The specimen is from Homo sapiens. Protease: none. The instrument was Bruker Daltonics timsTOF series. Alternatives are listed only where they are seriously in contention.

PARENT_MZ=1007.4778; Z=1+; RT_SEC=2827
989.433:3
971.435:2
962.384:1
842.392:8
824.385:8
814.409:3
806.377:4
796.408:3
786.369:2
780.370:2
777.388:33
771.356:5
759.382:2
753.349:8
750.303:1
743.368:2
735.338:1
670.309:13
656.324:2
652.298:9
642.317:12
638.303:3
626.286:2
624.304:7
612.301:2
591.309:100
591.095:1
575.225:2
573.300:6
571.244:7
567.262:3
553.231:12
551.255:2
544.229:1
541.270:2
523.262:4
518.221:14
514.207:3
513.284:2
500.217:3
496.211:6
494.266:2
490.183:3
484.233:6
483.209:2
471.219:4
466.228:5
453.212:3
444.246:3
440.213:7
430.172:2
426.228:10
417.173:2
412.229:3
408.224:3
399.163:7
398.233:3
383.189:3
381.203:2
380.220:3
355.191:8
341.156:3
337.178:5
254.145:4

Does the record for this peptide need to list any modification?
No, none.

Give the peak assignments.
y5 at 494.266; y6 at 591.309; y7 at 777.388; b3 at 417.173; b5 at 571.244; b6 at 670.309; b7 at 771.356; b8 at 842.392; y6-H2O at 573.300; y7-H2O at 759.382; b4-H2O at 496.211; b5-H2O at 553.231; b6-H2O at 652.298; b7-H2O at 753.349; b8-H2O at 824.385; a6 at 642.317; a7 at 743.368; a8 at 814.409; internal PGV at 254.145; internal WPG at 341.156; internal PGVT at 355.191; internal PGVTA at 426.228

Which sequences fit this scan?
ETWPGVTAF, 0.99

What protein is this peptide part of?
Cyclin-dependent kinase 18 (CDK18, Q07002), residues 363 to 371.